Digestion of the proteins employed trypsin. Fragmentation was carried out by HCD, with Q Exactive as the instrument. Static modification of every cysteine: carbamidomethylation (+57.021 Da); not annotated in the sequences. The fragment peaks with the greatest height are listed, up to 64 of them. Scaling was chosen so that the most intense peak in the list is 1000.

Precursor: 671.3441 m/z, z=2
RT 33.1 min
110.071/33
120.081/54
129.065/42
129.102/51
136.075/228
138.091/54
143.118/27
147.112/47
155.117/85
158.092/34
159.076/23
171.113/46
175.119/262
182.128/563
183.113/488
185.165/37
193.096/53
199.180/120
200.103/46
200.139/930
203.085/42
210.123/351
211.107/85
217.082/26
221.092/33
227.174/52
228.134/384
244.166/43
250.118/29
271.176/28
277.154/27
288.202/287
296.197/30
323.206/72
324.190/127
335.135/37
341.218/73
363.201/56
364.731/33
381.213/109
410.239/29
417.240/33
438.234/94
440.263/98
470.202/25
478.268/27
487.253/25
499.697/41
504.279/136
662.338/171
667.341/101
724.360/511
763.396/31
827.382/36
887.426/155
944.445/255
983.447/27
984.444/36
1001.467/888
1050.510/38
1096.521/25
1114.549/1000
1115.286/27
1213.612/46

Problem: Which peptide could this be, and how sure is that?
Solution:
#1 QVLGGYGYSEIR (0.99)

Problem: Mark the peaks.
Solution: 136.075 imm(Y) | 143.118 internal LG-CO | 158.092 y1-NH3 | 171.113 internal LG | 175.119 y1 | 193.096 internal GY-CO | 200.139 a2 | 210.123 b2-H2O | 211.107 b2-NH3 | 217.082 internal SE | 221.092 internal GY | 228.134 b2 | 271.176 y2-NH3 | 288.202 y2 | 323.206 b3-H2O | 324.190 b3-NH3 | 335.135 internal GGYG | 341.218 b3 | 381.213 b4-NH3 | 417.240 y3 | 438.234 b5-NH3 | 487.253 y4-NH3 | 504.279 y4 | 662.338 precursor-H2O²⁺ | 667.341 y5 | 724.360 y6 | 887.426 y7 | 944.445 y8 | 983.447 y9-H2O | 984.444 y9-NH3 | 1001.467 y9 | 1114.549 y10 | 1213.612 y11

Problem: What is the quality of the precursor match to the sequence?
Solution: The calculated m/z comes out at 671.3435, for an error of +0.9 ppm.